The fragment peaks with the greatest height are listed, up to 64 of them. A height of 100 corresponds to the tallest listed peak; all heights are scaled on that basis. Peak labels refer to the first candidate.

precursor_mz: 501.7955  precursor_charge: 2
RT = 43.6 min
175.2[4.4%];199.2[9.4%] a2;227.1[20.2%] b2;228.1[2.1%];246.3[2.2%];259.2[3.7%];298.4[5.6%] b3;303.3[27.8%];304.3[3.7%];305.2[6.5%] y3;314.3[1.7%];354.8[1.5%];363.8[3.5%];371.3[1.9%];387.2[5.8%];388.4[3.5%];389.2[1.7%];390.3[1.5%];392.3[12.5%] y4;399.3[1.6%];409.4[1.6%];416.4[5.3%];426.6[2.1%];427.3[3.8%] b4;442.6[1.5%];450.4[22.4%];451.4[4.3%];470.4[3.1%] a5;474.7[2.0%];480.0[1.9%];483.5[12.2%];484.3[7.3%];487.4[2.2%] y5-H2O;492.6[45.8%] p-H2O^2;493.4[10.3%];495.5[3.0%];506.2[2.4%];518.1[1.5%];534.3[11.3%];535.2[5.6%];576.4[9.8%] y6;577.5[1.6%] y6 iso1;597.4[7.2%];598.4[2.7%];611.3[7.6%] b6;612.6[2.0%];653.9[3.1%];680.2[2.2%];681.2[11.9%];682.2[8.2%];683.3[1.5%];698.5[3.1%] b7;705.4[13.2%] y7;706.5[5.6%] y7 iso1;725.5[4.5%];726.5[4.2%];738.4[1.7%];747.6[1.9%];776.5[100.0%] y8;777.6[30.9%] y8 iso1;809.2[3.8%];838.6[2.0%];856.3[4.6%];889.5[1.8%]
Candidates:
* LLAEALSGTK [very high, 99%]
Modified residues: none
Molecular formula: C44H79N11O15
Calculated mass: 1001.5757 Da
Bond coverage: 5 of 9
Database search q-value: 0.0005
From protein: Cobalamin synthesis protein cobW C-terminal domain-containing protein (SAMN02745229_00430, A0A1M5SXG7)
Protein positions: 22-31
Organism: Butyrivibrio fibrisolvens
Order taken from the database: A5-L6, G8-K10

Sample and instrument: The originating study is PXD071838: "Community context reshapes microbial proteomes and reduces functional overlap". For digestion, trypsin was used. The peptide ions were fragmented by CID. Fragment tolerance: 0.5 m/z.